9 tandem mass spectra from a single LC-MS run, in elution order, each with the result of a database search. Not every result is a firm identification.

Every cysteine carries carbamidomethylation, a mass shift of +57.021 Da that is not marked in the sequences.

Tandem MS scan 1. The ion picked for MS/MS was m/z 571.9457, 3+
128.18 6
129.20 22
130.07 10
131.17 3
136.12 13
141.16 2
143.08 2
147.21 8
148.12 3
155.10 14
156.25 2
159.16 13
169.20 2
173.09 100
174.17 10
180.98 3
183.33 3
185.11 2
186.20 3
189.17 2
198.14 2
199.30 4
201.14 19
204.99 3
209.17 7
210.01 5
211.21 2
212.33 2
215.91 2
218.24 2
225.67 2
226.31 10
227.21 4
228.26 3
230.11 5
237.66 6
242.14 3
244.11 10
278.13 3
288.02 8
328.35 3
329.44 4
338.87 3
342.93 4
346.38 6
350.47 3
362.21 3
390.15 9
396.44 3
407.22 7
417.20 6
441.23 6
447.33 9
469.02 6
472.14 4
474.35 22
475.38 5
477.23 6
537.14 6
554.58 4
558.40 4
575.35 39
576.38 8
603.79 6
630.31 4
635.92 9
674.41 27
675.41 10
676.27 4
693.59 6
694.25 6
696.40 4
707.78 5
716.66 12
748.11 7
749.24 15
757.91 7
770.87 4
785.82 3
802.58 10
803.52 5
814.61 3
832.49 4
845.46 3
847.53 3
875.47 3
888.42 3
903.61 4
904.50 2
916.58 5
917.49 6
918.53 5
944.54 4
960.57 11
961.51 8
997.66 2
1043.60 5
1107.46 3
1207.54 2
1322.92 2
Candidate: TVQDYM(ox)GTQVTGNRK
Estimated confidence: 0.99
Elemental formula: C70H116N22O26S
Intensity explained: 46%
Residues whose order the peaks leave open: T1-V2, Q3-D4, Y5-M6, N13-R14
Marked peaks:
173.09: a2
575.35: y5
674.41: y6
474.35: y4
129.20: y1-H2O
201.14: b2
136.12: imm. Y
960.57: y9
675.41: y6 13C
802.58: y7
635.92: y11 2+
147.21: y1
961.51: y9 13C
576.38: y5 13C
417.20: y3
475.38: y4 13C
803.52: y7 13C
903.61: y8
904.50: y8 13C

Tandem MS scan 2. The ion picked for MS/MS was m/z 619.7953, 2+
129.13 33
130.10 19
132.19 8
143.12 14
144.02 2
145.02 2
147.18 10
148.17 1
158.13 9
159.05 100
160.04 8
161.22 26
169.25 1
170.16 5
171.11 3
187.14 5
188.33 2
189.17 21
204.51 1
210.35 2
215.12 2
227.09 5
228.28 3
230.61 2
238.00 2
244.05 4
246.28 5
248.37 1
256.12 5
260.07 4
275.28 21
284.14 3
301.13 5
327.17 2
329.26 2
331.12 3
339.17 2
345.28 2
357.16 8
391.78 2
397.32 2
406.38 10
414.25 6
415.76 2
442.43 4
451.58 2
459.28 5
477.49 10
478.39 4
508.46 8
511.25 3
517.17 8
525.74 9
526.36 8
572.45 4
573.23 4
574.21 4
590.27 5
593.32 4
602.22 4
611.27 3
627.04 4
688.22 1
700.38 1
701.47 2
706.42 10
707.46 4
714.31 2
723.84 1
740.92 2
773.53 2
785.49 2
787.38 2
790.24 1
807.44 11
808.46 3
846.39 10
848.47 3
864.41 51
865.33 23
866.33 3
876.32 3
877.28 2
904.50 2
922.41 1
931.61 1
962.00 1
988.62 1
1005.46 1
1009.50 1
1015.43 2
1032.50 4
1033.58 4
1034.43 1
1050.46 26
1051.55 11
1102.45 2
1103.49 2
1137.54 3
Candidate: TSWGTNDAMKK
Estimated confidence: 0.99
Elemental formula: C52H83N15O18S
Intensity explained: 63%
Residues whose order the peaks leave open: N6-D7
Marked peaks:
159.05: imm. W
864.41: y8
129.13: y1-H2O
1050.46: y9
161.22: a2
865.33: y8 13C
189.17: b2
275.28: y2
1051.55: y9 13C
807.44: y7
406.38: y3
147.18: y1
706.42: y6
477.49: y4
846.39: y8-H2O
525.74: y9 2+
357.16: b3-H2O
414.25: b4-H2O
459.28: y4-H2O
1033.58: y9-NH3
707.46: y6 13C
1032.50: y9-H2O
478.39: y4 13C
1137.54: y10
808.46: y7 13C
1034.43: y9-NH3 13C

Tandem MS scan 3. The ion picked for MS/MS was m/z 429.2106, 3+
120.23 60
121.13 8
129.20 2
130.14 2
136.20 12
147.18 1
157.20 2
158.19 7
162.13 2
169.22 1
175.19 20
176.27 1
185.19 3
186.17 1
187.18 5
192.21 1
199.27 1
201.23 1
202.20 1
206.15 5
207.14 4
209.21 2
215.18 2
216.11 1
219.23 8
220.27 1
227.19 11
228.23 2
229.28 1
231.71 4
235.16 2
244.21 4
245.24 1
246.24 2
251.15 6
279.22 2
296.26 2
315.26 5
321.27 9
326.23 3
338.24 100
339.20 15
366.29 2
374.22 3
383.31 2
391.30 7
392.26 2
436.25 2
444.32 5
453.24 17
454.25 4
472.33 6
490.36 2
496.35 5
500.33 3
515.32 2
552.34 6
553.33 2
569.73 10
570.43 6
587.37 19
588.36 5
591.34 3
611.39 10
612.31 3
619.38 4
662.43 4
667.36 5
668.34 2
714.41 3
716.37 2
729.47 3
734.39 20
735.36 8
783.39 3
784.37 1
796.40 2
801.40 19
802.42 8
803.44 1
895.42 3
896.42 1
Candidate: FSRVEDVDYR
Estimated confidence: 0.99
Elemental formula: C56H84N16O19
Intensity explained: 60%
Residues whose order the peaks leave open: S2-R3
Marked peaks:
338.24: y2
120.23: imm. F
734.39: b6
175.19: y1
453.24: y3
136.20: imm. Y
227.19: y3 2+
569.73: y9 2+
321.27: y2-NH3
735.36: b6 13C
391.30: b3
158.19: y1-NH3
472.33: b4-H2O
552.34: y4
667.36: y5
454.25: y3 13C
619.38: b5
895.42: y7
490.36: b4
796.40: y6
668.34: y5 13C
436.25: y3-NH3
716.37: b6-H2O
553.33: y4 13C
392.26: b3 13C
896.42: y7 13C

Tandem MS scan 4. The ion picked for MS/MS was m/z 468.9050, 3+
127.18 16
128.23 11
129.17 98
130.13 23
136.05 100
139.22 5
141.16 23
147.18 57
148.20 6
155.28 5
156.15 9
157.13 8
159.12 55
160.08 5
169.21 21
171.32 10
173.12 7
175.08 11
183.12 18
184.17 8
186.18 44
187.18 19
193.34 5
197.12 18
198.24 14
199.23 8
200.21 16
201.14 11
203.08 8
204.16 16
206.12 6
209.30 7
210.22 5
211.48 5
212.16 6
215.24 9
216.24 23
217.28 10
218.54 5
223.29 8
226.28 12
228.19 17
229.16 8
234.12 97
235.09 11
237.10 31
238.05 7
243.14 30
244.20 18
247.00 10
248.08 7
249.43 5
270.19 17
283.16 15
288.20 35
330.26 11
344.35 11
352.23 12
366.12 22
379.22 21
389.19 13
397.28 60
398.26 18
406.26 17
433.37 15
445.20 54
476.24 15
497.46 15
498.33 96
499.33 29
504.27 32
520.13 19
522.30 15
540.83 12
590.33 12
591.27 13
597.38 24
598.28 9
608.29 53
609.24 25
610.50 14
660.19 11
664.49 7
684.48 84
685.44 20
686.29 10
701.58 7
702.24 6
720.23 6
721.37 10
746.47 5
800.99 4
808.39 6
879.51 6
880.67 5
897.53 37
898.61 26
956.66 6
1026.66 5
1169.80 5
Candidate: NKSDYISVTYSK
Estimated confidence: 0.99
Elemental formula: C62H97N15O22
Intensity explained: 49%
Residues whose order the peaks leave open: N1-K2
Marked peaks:
136.05: imm. Y
129.17: y1-H2O
234.12: y2
498.33: y4
684.48: y6
397.28: y3
147.18: y1
445.20: b4
608.29: b5
243.14: b2
499.33: y4 13C
609.24: b5 13C
597.38: y5
379.22: y3-H2O
685.44: y6 13C
398.26: y3 13C
591.27: b5-NH3
590.33: b5-H2O
352.23: b6-H2O 2+
330.26: b3
721.37: b6
598.28: y5 13C
215.24: a2
223.29: b4 2+
808.39: b7

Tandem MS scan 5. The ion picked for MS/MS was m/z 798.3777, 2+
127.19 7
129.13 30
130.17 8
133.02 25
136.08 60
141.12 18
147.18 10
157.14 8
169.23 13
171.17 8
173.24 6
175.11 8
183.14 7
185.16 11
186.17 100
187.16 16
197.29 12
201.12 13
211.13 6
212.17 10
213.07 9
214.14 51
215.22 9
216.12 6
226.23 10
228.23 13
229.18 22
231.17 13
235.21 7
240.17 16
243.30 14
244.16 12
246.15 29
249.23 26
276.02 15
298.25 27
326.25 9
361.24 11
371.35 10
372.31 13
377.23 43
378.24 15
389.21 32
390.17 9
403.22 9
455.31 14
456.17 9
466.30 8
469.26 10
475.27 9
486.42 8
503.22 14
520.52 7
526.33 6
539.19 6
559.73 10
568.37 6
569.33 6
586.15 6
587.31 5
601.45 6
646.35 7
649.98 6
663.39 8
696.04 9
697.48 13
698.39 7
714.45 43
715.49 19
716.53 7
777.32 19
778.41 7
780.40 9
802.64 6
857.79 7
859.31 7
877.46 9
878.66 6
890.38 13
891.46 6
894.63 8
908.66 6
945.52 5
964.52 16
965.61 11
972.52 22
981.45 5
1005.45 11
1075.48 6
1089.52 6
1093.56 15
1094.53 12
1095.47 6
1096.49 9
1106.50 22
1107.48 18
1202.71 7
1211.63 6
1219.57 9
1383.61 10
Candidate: no confident match

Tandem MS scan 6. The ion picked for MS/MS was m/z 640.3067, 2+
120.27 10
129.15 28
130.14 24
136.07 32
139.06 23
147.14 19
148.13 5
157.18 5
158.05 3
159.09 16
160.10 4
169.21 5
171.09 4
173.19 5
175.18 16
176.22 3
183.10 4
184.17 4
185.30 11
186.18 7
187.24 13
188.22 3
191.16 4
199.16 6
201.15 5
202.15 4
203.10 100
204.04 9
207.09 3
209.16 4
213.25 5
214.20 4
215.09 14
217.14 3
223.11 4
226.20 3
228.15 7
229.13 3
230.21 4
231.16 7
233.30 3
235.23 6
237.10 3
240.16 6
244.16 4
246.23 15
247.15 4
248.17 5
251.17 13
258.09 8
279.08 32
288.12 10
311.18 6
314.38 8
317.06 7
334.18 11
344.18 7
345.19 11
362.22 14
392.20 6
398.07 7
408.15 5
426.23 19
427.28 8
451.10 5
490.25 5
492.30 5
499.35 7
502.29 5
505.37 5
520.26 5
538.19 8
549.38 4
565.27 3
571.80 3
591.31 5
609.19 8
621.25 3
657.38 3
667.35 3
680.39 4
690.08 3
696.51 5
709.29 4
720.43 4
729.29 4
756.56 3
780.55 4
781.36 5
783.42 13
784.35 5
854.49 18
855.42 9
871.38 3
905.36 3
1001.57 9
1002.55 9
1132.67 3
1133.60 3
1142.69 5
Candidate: M(ox)MFASSSYIVK
Estimated confidence: 0.60
Next best: MM(ox)FASSSYIVK, 0.35
The fragments leave the site open.
Marked peaks, assuming the first:
279.08: b2
136.07: imm. Y
129.15: y1-H2O
147.14: y1
426.23: b3
854.49: y8
246.23: y2
783.42: y7
251.17: a2
855.42: y8 13C
1001.57: y9
427.28: b3 13C
228.15: y2-H2O
505.37: y4-NH3
408.15: b3-H2O
696.51: y6
784.35: y7 13C
1132.67: y10

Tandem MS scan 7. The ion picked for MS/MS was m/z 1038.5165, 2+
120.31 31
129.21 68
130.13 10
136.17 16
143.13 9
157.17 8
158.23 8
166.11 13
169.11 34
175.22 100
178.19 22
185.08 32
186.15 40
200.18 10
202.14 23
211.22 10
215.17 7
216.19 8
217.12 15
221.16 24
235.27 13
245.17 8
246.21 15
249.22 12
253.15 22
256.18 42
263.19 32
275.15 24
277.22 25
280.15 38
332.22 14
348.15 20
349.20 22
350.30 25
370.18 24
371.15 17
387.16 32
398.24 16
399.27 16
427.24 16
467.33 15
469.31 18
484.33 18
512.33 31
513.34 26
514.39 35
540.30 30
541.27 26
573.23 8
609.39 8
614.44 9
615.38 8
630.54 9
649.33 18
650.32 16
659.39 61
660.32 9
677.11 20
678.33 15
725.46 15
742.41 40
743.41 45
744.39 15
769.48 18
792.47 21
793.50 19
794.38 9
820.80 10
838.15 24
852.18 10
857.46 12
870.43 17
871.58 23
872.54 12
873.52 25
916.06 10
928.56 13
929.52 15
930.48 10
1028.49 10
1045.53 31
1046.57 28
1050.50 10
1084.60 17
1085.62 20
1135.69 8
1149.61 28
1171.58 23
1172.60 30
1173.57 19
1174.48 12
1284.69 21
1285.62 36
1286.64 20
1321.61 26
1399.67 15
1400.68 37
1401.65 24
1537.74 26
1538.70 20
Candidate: no reliable match

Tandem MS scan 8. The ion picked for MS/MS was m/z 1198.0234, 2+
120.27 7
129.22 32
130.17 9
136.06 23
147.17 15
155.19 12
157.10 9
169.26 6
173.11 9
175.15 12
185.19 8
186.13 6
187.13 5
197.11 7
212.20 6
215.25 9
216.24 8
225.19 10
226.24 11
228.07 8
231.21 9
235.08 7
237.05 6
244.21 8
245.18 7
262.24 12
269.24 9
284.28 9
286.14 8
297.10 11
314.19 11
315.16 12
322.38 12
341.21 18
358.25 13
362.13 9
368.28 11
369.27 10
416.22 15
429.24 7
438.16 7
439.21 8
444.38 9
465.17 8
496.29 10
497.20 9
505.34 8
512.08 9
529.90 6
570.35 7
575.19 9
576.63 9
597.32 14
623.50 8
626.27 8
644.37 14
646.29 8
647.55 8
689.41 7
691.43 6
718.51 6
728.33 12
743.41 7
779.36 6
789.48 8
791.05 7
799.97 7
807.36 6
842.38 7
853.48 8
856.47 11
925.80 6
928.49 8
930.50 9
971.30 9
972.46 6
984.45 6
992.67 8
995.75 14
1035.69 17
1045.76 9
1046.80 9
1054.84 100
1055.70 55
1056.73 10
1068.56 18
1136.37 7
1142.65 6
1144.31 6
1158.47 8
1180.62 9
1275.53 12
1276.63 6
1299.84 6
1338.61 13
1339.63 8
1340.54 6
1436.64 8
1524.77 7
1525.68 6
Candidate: GGSIADYAFNDSDPEKMTAYDK
Estimated confidence: 0.90
Elemental formula: C103H151N25O39S
Intensity explained: 19%
Residues whose order the peaks leave open: G1-I4, A5-E15, A19-Y20
Marked peaks:
129.22: y1-H2O
136.06: imm. Y
147.17: y1
597.32: y5
358.25: a5
315.16: b4
728.33: y6
262.24: y2
856.47: y7
297.10: b4-H2O
368.28: b5-H2O
496.29: y4
1180.62: b12-H2O or y10-NH3
646.29: b7-H2O
244.21: y2-H2O

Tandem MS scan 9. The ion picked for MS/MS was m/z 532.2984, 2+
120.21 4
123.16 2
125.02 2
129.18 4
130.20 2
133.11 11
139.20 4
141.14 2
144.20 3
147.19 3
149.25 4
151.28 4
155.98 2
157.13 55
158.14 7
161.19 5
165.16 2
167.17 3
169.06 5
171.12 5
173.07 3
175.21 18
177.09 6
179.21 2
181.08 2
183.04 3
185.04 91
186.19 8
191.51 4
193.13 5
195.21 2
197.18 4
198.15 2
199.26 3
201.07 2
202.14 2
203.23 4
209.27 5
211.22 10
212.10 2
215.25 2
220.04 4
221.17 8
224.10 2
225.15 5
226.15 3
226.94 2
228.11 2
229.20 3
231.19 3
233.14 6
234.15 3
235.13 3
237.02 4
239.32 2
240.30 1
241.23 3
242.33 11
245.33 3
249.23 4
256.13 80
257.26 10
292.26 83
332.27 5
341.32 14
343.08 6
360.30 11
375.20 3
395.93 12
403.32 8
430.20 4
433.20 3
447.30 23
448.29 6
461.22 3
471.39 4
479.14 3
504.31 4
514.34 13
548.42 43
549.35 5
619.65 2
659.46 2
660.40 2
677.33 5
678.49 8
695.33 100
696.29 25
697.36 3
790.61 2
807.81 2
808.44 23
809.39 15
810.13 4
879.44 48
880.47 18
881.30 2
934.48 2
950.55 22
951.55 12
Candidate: IAFEQAKTR
Estimated confidence: 0.40
Marked peaks:
185.04: b2
157.13: a2 or y1-H2O
879.44: y7
950.55: y8
880.47: y7 13C
175.21: y1
951.55: y8 13C
332.27: b3
120.21: imm. F
167.17: b2-H2O
461.22: b4

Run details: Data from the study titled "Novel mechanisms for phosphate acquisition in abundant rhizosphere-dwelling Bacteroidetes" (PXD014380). The analysed material came from Flavobacterium sp. 316. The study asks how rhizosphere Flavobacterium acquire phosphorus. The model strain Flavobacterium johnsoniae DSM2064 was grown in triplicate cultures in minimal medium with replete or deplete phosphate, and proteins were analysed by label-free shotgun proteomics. Sample conditions: strain: DSM2064 (UW101); treatment: phosphate deplete; dose: 50 µM KH2PO4; medium: Minimal A medium with glucose. Enzymatic digestion was performed using trypsin. Instrument used: Orbitrap Fusion ETD. MS2 resolution: low (0.5 m/z tolerance).